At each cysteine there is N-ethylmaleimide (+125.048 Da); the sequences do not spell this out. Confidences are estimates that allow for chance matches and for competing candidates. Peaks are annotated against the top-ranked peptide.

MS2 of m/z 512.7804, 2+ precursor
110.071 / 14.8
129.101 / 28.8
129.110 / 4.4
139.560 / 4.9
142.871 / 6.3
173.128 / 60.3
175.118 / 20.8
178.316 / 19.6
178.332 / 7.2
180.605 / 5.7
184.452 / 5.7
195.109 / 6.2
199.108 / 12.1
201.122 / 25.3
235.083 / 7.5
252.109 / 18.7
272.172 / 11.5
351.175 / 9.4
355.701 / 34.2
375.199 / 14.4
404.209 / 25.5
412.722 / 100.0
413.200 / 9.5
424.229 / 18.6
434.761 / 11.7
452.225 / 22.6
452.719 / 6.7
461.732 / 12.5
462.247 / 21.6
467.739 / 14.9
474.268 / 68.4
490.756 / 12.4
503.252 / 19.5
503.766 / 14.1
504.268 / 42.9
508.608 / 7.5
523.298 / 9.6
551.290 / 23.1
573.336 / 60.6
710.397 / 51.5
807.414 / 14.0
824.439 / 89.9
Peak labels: 110.07 is imm(H), 173.13 is a2, 175.12 is y1, 201.12 is b2, 252.11 is internal NH, 351.18 is internal VNH, 355.70 is y6 2+, 375.20 is y3, 404.21 is y7-NH3 2+, 412.72 is y7 2+, 424.23 is a4, 452.23 is b4, 474.27 is y4, 504.27 is parent-NH3 2+, 523.30 is a5, 551.29 is b5, 573.34 is y5, 710.40 is y6, 807.41 is y7-NH3, 824.44 is y7
Proposed sequence: TVNHVVAER
Estimated confidence: 99%
PTMs: none
Chemical formula: C43H73N15O14
Mass error: +0.1 ppm
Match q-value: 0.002
Species: Rhodotorula toruloides
Precursor neutral mass: 1023.546 Da
Order not shown by the fragments: T1-V2, A7-E8

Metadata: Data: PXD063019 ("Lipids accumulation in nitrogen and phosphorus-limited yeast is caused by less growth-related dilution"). Species in the dataset: Yarrowia lipolytica and Rhodotorula toruloides. Experimental condition: strain: IFO0880; material: cells; method: label-free data-dependent acquisition, Orbitrap Fusion Lumos. Enzymatic digestion was performed using trypsin. Frag. method: HCD.